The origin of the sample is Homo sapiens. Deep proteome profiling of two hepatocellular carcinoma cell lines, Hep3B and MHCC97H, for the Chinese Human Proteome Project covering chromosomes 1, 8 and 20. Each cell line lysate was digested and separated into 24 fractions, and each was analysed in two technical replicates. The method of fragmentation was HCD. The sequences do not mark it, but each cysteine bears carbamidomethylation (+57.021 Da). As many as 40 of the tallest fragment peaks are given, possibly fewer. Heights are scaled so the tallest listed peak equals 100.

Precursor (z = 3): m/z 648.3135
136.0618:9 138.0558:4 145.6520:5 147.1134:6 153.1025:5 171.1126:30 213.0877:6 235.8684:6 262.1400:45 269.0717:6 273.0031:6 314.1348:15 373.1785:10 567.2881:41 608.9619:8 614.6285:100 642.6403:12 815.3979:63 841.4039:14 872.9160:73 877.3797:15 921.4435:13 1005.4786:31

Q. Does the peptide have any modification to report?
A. The answer is yes: deamidation on N3.

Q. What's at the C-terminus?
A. The residue is lysine (K).

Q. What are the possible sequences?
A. TPN(deam)GPNIDKKEEDLEDK (prob. 0.99)

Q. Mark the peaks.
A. 147.1134 y1, 171.1126 a2, 213.0877 PN(deam) internal, 262.1400 y2, 314.1348 b3, 567.2881 y9^2+, 614.6285 y16^3+, 642.6403 parent-NH3^3+, 815.3979 y14^2+, 841.4039 b15^2+, 872.9160 y15^2+, 877.3797 y7, 921.4435 y16^2+, 1005.4786 y8